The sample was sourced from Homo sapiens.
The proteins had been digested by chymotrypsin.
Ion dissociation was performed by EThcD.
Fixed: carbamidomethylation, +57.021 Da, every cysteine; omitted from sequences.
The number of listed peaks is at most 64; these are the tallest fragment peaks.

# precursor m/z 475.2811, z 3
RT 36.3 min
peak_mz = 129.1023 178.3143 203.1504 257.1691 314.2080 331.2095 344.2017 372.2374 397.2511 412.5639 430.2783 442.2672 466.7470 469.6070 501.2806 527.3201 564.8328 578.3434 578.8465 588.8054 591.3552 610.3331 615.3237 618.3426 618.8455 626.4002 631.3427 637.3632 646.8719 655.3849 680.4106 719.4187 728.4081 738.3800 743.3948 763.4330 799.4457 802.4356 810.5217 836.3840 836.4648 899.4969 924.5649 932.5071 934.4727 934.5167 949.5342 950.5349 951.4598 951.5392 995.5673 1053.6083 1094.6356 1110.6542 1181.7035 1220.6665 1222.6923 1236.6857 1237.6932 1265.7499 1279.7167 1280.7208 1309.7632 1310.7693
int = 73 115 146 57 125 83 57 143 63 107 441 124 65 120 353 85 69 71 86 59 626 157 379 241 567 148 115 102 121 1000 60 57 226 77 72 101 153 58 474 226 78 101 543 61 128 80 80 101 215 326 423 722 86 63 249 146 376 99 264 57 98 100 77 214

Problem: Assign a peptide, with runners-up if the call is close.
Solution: KGQVVPALNEKQL
Probability correct: 99%

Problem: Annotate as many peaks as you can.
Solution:
203.1504: c2
331.2095: c3
372.2374: z3
397.2511: b8²⁺
430.2783: c4
469.6070: prec-NH3³⁺
501.2806: z4
591.3552: c11²⁺
615.3237: z5
626.4002: c6
631.3427: y5
646.8719: b12²⁺
655.3849: c12²⁺
680.4106: b7
728.4081: z6
799.4457: z7
810.5217: c8
924.5649: c9
995.5673: z9
1053.6083: c10
1094.6356: z10
1110.6542: y10
1181.7035: c11
1222.6923: z11
1279.7167: z12
1280.7208: z12+H
1309.7632: c12

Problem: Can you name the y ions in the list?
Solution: y5 and y10.

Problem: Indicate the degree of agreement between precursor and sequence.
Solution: The computed m/z is 475.2804; the error is therefore +1.4 ppm.